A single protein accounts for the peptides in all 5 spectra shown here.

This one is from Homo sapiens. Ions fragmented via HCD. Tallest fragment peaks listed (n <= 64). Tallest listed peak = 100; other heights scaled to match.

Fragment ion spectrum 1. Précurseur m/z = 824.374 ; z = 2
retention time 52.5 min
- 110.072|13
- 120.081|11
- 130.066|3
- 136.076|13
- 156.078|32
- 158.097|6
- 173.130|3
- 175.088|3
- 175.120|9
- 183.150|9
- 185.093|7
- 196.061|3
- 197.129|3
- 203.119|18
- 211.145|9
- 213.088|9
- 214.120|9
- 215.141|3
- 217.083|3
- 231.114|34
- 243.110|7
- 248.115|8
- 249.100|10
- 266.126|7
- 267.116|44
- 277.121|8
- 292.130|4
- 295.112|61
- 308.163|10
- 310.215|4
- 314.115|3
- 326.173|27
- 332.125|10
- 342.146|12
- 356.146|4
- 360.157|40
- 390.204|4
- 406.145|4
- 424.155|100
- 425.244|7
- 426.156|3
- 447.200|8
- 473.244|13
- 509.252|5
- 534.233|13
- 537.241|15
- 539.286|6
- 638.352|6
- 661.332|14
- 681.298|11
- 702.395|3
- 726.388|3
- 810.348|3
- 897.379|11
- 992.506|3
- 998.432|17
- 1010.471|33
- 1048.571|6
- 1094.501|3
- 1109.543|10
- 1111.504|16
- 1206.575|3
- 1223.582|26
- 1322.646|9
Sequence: M[Oxidation]FEILTSEFSYQH
Assignment confidence: firm, 99%
Ion assignments:
110.072	H immonium
120.081	F immonium
136.076	Y immonium
156.078	y1
197.129	int(LT-H2O)
215.141	int(LT)
217.083	int(SE)
231.114	b2-CH4SO
266.126	y2-H2O
267.116	a2
277.121	int(FE)
292.130	int(YQ)
295.112	b2
360.157	b3-CH4SO
390.204	int(FEI)
406.145	b3-H2O
424.155	b3
447.200	y3
473.244	b4-CH4SO
534.233	y4
537.241	b4
681.298	y5
810.348	y6
897.379	y7
998.432	y8
1111.504	y9
1206.575	y10-H2O

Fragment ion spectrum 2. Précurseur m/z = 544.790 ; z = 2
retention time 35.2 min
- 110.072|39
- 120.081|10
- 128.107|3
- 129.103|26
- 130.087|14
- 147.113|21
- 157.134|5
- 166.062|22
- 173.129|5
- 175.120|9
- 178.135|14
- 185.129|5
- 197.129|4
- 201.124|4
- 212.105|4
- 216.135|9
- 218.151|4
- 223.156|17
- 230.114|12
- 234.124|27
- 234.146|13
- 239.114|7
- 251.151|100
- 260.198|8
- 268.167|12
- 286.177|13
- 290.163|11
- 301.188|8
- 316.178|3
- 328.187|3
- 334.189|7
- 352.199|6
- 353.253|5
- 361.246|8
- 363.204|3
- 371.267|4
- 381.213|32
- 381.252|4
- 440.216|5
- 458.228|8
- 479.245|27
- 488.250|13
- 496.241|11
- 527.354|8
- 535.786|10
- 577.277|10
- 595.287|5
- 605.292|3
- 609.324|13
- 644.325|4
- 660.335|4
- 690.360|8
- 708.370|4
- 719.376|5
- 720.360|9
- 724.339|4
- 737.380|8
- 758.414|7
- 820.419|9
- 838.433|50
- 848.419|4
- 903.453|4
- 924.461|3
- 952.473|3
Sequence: LHTQLDFSK
Assignment confidence: firm, 99%
Ion assignments:
110.072	H immonium
120.081	F immonium
129.103	y1-H2O
130.087	y1-NH3
147.113	y1
212.105	int(TQ-H2O)
216.135	y2-H2O
223.156	a2
230.114	int(TQ)
234.146	y2
239.114	int(HT)
251.151	b2
334.189	b3-H2O
352.199	b3
363.204	y3-H2O
381.213	y3
458.228	int(TQLD)
479.245	y8-H2O^2
488.250	y8^2
496.241	y4
535.786	precursor-H2O^2
609.324	y5
690.360	b6-H2O
708.370	b6
719.376	y6-H2O
720.360	y6-NH3
737.380	y6
820.419	y7-H2O
838.433	y7
924.461	b8-H2O

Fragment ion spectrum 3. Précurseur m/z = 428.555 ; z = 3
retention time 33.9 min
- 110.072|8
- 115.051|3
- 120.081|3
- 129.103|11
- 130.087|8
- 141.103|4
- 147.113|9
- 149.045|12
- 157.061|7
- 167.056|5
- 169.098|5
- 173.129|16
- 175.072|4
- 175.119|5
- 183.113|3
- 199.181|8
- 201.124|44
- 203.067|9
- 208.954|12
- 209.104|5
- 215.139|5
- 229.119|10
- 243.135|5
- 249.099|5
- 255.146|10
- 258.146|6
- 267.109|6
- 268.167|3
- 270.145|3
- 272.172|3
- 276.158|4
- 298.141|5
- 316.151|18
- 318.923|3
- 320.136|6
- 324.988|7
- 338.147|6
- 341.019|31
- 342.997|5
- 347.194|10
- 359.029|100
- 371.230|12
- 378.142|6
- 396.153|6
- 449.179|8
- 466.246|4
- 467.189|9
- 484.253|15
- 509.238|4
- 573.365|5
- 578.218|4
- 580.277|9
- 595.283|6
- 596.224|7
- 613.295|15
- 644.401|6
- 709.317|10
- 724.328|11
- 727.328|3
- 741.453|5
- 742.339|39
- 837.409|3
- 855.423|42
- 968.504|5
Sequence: ISDILEEHAEK
Assignment confidence: firm, 99%
Ion assignments:
110.072	H immonium
129.103	y1-H2O
130.087	y1-NH3
147.113	y1
173.129	a2
175.072	int(SD-CO)
183.113	b2-H2O
201.124	b2
203.067	int(SD)
209.104	int(HA)
215.139	int(LE-CO)
229.119	int(DI)
243.135	int(LE)
249.099	int(EH-H2O)
258.146	y2-H2O
267.109	int(EH)
276.158	y2
298.141	b3-H2O
316.151	b3
320.136	int(EHA-H2O)
338.147	int(EHA)
347.194	y3
378.142	int(EEH-H2O)
396.153	int(EEH)
466.246	y4-H2O
467.189	int(EEHA)
484.253	y4
509.238	int(LEEH)
595.283	y5-H2O
613.295	y5
724.328	y6-H2O
742.339	y6
837.409	y7-H2O
855.423	y7
968.504	y8

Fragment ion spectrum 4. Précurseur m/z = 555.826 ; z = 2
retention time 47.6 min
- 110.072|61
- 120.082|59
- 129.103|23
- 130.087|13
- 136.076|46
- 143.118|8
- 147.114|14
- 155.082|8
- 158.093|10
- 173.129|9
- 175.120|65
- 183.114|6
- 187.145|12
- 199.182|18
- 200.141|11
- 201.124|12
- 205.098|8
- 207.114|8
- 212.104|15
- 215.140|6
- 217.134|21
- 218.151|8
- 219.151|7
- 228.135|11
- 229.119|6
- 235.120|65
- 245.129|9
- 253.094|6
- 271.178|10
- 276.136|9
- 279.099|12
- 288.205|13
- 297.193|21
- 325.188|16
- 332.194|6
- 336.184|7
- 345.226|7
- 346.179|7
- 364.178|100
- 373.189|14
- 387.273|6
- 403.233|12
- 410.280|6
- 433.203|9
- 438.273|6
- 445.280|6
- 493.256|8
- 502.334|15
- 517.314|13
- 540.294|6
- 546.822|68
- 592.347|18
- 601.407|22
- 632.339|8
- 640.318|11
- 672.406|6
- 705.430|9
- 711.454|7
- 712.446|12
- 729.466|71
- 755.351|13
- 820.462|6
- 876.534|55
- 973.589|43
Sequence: HPFQVTLLR
Assignment confidence: firm, 99%
Ion assignments:
110.072	H immonium
120.082	F immonium
158.093	y1-NH3
173.129	int(VT-CO)
175.120	y1
183.114	int(VT-H2O)
187.145	int(TL-CO)
200.141	int(QV-CO)
201.124	int(VT)
215.140	int(TL)
217.134	int(PF-CO)
228.135	int(QV)
235.120	b2
245.129	int(PF)
271.178	y2-NH3
276.136	int(FQ)
288.205	y2
364.178	b3-H2O
373.189	int(PFQ)
502.334	y4
546.822	precursor-H2O^2
601.407	y5
711.454	y6-H2O
712.446	y6-NH3
729.466	y6
876.534	y7
973.589	y8

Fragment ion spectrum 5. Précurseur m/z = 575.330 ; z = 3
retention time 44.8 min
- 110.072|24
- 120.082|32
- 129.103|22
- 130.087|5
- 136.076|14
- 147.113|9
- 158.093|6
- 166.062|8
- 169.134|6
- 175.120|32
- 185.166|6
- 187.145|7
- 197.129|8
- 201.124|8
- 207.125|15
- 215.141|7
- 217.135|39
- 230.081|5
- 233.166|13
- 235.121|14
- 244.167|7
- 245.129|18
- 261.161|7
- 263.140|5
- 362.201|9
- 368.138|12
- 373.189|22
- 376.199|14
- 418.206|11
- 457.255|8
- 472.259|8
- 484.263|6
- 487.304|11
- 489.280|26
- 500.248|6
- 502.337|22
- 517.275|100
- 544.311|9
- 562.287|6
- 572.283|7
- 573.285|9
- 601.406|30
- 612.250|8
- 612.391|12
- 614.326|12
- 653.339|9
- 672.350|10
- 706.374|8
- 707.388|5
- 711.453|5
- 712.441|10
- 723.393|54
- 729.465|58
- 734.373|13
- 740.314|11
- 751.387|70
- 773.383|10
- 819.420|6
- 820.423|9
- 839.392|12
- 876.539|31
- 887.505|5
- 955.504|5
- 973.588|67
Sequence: RSSSVPHPFQVTLLR
Assignment confidence: good, 90%
Ion assignments:
110.072	H immonium
120.082	F immonium
158.093	y1-NH3
169.134	int(VP-CO)
175.120	y1
187.145	int(TL-CO)
197.129	int(VP)
201.124	int(VT)
207.125	int(PH-CO)
215.141	int(TL)
217.135	int(PF-CO)
235.121	int(PH)
245.129	int(PF)
373.189	int(PFQ)
376.199	b7^2
418.206	b4
472.259	int(PFQV)
489.280	a5
500.248	b5-NH3
502.337	y4
517.275	b5
562.287	b10^2
601.406	y5
614.326	b6
653.339	b12-H2O^2
706.374	int(PHPFQV)
711.453	y6-H2O
712.441	y6-NH3
723.393	a7
729.465	y6
751.387	b7
876.539	y7
973.588	y8

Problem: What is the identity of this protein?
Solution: Rho guanine nucleotide exchange factor 16 (ARHGEF16, Q5VV41).

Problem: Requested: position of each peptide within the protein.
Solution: MFEILTSEFSYQH (289-301), ISDILEEHAEK (359-369), LHTQLDFSK (481-489), RSSSVPHPFQVTLLR (575-589), HPFQVTLLR (581-589).

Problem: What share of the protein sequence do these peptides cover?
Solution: The peptides cover 48 of the 709 residues, i.e. 7%.